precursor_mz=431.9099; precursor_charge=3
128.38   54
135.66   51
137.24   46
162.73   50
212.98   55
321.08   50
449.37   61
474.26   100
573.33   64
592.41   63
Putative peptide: HLIEDIVGEIR
Conf.: low, 60%
Other possibilities: none of these - low, 40%
Observed mass: 1292.708 Da
Annotation: y4 at 474.26, y5 at 573.33

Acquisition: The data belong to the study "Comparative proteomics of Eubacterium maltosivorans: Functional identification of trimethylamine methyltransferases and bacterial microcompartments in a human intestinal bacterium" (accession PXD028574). Sampled organism(s): Eubacterium maltosivorans. Sample details: material: cells; medium: basal medium with 2.5 g/L peptone and 2.5 g/L yeast extract; time: late exponential phase. Protease: trypsin. The fragmentation method was HCD, and the measurements were made on Orbitrap Exploris 480.